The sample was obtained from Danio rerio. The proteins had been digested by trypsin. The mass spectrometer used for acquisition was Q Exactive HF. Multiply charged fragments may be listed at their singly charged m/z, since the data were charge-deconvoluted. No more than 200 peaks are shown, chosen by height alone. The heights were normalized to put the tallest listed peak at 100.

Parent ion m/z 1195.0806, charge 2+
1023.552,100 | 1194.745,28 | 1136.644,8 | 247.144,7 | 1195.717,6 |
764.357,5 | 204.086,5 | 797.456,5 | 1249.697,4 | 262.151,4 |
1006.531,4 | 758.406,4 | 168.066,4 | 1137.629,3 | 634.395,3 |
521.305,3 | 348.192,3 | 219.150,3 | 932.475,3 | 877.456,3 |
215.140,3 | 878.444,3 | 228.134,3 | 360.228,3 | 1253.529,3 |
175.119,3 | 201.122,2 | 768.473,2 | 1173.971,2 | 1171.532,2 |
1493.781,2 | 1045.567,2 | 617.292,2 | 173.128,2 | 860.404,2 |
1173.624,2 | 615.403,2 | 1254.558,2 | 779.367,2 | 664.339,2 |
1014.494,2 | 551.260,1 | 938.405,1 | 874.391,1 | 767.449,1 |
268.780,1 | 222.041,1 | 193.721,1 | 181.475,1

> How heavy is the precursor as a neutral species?
In daltons, 2388.147, from (m/z − 1.00728) × 2.

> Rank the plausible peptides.
VFIM[+15.9949]DNC[+57.0215]DELIPEYLNFIK
Assignment confidence: 0.99
Other contenders: -

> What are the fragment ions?
m/z 219.150: a2
m/z 228.134: internal LN
m/z 247.144: b2
m/z 360.228: b3
m/z 521.305: y4
m/z 617.292: internal PEYLN
m/z 634.395: y5
m/z 764.357: internal PEYLNF
m/z 797.456: y6
m/z 1006.531: y8-NH3
m/z 1023.552: y8
m/z 1136.644: y9
m/z 1249.697: y10
m/z 1253.529: b10
m/z 1493.781: y12

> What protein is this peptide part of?
Heat shock protein 90, alpha (cytosolic), class A member 1, Tandem duplicate 2 (hsp90aa1.2, Q5RG12), residues 370 to 388.

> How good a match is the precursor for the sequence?
Computed m/z 1195.0764, giving +3.6 ppm error.